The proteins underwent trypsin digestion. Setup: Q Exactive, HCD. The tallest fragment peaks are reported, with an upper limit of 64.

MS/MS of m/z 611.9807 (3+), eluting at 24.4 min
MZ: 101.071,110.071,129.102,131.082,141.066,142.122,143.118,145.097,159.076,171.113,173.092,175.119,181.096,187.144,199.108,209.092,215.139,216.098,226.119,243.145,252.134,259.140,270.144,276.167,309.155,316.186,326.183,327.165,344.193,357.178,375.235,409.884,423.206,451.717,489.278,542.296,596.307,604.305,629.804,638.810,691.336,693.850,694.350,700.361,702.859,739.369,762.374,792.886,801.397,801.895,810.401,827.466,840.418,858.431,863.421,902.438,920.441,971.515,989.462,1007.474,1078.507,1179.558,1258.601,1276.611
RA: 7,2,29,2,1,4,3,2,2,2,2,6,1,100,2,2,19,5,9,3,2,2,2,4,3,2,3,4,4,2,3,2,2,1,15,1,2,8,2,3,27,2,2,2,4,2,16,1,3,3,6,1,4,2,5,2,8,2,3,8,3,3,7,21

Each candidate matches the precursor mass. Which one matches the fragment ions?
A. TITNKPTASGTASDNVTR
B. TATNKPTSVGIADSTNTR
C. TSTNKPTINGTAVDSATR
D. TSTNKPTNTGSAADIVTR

Answer: A

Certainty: 99%
Fragment matches:
* 131.082 = internal-AS-CO
* 141.066 = internal-AS-H2O
* 145.097 = internal-TA-CO
* 159.076 = internal-AS
* 171.113 = internal-PT-CO
* 173.092 = internal-TA
* 175.119 = y1
* 181.096 = internal-PT-H2O
* 187.144 = a2
* 199.108 = internal-PT
* 215.139 = b2
* 216.098 = internal-TN
* 243.145 = internal-NK
* 252.134 = internal-PTA-H2O
* 259.140 = y2-NH3
* 270.144 = internal-PTA
* 276.167 = y2
* 316.186 = b3
* 326.183 = internal-TNK-H2O
* 344.193 = internal-TNK
* 357.178 = internal-PTAS
* 375.235 = y3
* 423.206 = y8-H2O 2+
* 451.717 = y9-H2O 2+
* 489.278 = y4
* 604.305 = y5
* 629.804 = y13-H2O 2+
* 638.810 = y13 2+
* 691.336 = y6
* 693.850 = y14-H2O 2+
* 694.350 = y14-NH3 2+
* 702.859 = y14 2+
* 762.374 = y7
* 801.397 = y16-H2O 2+
* 801.895 = y16-NH3 2+
* 810.401 = y16 2+
* 827.466 = b8
* 858.431 = y17-NH3 2+
* 863.421 = y8
* 902.438 = y9-H2O
* 920.441 = y9
* 971.515 = b10
* 989.462 = y10-H2O
* 1007.474 = y10
* 1078.507 = y11
* 1179.558 = y12
* 1258.601 = y13-H2O
* 1276.611 = y13